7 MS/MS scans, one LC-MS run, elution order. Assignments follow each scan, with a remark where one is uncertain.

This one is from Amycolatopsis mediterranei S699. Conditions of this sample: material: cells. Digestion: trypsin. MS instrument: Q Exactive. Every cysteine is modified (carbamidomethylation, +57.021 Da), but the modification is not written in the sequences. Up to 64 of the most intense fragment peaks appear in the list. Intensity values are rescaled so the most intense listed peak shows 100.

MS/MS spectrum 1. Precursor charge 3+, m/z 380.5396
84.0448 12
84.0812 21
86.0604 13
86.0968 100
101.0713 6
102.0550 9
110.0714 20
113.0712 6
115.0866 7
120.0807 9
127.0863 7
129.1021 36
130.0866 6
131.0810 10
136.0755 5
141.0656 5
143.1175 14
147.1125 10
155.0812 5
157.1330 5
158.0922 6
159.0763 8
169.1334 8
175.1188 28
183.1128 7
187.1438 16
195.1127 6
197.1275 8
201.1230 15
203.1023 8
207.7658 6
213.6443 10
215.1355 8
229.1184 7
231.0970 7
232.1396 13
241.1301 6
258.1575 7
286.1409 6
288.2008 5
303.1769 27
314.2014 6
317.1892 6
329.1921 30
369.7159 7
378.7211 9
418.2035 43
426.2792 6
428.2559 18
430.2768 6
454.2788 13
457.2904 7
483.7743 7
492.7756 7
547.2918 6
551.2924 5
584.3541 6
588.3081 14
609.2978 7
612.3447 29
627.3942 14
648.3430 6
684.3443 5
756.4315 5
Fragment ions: -
Putative peptide: unidentified

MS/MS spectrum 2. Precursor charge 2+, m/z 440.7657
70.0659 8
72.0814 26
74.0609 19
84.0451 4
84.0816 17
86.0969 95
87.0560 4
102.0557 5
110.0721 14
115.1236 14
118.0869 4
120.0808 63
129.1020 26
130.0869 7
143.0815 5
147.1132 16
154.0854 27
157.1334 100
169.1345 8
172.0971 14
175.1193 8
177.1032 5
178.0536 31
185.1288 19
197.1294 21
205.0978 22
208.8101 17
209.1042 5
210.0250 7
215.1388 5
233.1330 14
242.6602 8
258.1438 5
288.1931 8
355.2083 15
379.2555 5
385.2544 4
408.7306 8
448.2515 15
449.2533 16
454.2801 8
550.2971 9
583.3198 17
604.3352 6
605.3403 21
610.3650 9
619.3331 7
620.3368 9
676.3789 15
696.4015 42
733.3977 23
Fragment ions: 147.1132 = y(1) | 355.2083 = y(3) | 454.2801 = y(4) | 583.3198 = y(5) | 696.4015 = y(6) | 185.1288 = b(2) | 129.1020 = y(1)-H2O | 130.0869 = y(1)-NH3 | 157.1334 = a(2) | 209.1042 = internal HA | 72.0814 = Imm-V | 84.0451 = Imm-E-H2O | 84.0816 = Imm-K-NH3 | 86.0969 = Imm-L/I | 102.0557 = Imm-E | 110.0721 = Imm-H
Putative peptide: AILEVHAK (prob. 0.90)

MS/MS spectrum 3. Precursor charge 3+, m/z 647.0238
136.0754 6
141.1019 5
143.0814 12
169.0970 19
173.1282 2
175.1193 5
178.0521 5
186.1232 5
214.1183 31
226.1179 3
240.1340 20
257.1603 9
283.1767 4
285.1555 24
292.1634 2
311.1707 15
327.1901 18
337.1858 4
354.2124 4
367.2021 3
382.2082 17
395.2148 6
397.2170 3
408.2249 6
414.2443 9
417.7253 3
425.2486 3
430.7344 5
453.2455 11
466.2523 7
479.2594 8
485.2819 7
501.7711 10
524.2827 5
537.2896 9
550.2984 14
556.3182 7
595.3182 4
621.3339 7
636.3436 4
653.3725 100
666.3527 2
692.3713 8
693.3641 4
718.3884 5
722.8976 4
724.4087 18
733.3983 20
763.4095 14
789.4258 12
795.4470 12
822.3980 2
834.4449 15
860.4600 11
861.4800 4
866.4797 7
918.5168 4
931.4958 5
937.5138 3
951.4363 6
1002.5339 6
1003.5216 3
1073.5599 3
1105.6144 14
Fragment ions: -
Putative peptide: unidentified

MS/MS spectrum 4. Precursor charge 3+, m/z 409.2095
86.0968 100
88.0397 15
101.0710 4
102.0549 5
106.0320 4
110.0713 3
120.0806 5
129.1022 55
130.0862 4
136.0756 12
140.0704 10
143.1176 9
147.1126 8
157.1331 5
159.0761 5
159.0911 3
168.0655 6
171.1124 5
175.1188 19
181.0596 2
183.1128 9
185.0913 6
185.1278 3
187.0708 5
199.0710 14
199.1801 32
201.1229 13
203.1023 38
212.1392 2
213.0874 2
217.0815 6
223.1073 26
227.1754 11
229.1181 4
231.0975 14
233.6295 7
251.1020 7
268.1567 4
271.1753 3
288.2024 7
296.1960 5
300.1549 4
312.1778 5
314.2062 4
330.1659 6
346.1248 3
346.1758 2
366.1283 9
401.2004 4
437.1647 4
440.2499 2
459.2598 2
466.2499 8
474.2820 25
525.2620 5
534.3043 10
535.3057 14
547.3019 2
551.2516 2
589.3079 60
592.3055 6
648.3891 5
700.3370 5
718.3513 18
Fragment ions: -
Putative peptide: no peptide assigned

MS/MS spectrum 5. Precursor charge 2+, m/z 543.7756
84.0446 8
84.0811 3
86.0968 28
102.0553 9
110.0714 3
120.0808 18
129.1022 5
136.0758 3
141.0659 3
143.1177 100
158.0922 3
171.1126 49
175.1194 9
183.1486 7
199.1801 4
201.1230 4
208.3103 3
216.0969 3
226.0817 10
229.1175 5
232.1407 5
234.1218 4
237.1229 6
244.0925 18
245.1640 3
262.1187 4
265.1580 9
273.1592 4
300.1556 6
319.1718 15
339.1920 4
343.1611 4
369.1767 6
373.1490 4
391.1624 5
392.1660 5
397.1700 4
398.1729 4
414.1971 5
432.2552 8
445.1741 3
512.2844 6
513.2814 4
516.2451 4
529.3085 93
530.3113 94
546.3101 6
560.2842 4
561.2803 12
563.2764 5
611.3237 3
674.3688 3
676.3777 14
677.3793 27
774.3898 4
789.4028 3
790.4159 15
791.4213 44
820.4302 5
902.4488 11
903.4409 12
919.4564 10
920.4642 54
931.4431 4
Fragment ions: 175.1194 = y(1) | 232.1407 = y(2) | 319.1718 = y(3) | 546.3101 = y(5) | 774.3898 = y(7) | 902.4488 = y(8) | 158.0922 = y(1)-NH3 | 84.0446 = Imm-Q-NH3
Putative peptide: SPQPMARSGR (prob. 0.65)

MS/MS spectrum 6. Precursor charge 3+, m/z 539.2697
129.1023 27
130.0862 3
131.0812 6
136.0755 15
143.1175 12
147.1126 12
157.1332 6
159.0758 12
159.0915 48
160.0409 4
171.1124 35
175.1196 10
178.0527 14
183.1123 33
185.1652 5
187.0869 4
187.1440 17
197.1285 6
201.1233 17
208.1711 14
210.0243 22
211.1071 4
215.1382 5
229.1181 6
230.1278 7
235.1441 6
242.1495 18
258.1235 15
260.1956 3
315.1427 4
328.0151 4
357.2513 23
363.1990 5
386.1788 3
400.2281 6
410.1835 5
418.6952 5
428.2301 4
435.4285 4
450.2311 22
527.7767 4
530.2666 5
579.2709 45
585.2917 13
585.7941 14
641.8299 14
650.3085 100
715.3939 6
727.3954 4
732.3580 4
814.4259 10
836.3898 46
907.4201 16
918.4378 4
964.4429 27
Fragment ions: -
Putative peptide: unassigned

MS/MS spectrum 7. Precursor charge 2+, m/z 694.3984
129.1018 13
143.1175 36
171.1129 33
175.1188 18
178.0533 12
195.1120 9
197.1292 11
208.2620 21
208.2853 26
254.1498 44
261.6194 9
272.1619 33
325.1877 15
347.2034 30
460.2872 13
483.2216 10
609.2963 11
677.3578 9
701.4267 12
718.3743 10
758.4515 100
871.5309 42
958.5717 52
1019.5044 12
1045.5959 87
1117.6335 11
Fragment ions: -
Putative peptide: unassigned